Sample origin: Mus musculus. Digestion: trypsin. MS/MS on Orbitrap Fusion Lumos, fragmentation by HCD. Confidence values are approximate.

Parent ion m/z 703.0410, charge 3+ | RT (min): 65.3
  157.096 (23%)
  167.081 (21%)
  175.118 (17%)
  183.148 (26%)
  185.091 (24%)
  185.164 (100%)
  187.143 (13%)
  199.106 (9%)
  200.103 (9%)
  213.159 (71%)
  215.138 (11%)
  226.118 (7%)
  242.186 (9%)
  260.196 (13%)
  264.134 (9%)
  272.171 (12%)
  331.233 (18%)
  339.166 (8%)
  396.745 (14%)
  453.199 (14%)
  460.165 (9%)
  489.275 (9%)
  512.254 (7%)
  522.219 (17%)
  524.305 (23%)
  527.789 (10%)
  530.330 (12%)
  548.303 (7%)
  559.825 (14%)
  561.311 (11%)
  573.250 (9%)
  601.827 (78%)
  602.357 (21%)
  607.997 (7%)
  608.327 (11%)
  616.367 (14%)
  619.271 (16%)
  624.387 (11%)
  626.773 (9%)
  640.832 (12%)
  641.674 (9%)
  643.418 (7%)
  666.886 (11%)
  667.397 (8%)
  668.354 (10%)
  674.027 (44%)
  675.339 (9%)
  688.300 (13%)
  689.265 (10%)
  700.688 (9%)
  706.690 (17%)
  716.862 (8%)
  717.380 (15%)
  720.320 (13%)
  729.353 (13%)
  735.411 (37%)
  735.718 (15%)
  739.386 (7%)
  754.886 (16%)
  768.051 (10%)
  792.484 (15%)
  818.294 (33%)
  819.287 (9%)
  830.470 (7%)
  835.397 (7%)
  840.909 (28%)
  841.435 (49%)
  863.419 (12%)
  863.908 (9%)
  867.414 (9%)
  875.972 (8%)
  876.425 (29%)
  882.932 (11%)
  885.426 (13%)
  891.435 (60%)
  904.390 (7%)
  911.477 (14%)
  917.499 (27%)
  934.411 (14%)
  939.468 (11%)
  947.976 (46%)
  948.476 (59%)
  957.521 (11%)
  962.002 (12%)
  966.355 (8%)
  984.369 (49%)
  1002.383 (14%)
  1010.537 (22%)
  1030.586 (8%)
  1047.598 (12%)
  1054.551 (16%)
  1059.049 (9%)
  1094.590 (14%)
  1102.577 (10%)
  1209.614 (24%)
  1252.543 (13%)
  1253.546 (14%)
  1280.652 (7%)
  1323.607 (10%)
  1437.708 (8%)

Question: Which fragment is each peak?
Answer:
- y2 +IK, 260.196
- y3 +A, 331.233
- y5 +AQ, 530.330
- y6 +L, 643.418
- y9 +DQA, 957.521
- y10 +H, 1094.590
- y11 +D, 1209.614
- y14++ +ADI, 754.886
- y16++ +GD, 840.909
- y17++ +T, 891.435
- y18++ +I, 947.976
- b2 +IV, 213.159
- y2-H2O, 242.186
- y17-NH3++, 882.932
- y18-NH3++, 939.468
- a2, 185.164
- y18++ isotope, 948.476

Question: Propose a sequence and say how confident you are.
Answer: IVITGDADIDHDQALAQAIK 99%

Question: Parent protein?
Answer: Band 4.1-like protein 3 (Epb41l3, Q9WV92), residues 881 to 900.

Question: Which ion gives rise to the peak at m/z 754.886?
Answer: Assignment for m/z 754.886: y14++, i.e. the last 14 residues (ADIDHDQALAQAIK), charge 2+.

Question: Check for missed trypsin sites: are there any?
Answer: Count: 0.